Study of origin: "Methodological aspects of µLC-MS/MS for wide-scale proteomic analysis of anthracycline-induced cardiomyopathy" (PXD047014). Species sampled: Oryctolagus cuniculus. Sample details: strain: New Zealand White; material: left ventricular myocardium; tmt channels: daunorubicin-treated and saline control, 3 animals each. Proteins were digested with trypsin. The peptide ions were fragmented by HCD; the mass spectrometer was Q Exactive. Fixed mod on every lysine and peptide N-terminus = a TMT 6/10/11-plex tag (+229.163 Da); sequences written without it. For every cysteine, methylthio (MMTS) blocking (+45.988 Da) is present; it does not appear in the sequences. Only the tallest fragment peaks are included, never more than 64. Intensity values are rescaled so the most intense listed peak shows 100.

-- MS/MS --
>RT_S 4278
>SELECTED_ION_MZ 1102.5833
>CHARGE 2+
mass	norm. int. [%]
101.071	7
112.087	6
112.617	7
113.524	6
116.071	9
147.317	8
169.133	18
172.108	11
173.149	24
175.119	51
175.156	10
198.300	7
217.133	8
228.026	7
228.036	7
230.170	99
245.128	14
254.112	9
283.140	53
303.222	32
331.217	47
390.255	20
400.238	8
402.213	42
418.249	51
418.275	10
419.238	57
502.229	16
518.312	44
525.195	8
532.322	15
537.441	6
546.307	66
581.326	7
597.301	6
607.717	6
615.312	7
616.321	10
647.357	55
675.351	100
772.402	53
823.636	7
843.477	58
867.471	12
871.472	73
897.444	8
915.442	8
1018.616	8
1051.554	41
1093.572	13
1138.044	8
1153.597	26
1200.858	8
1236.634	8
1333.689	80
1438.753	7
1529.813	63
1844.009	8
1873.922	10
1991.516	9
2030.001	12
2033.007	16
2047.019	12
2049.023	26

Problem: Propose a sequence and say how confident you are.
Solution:
* TSQEPVPGQPSSFTIPFR (0.99)

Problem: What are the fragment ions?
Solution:
101.071  imm(Q)
112.087  imm(R-NH3)
175.119  y_1
217.133  internal PF-CO
230.170  cleaved tag
245.128  internal PF
283.140  internal PGQ
303.222  a_1
331.217  b_1
390.255  a_2
400.238  b_2-H2O
402.213  y_3-NH3
418.249  b_2
419.238  y_3
518.312  a_3
532.322  y_4
546.307  b_3
647.357  a_4
675.351  b_4
772.402  b_5
843.477  a_6
867.471  y_7
871.472  b_6
1051.554  y_9
1093.572  parent-H2O++
1153.597  b_9
1236.634  y_11
1333.689  y_12
1529.813  y_14

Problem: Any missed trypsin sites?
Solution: No.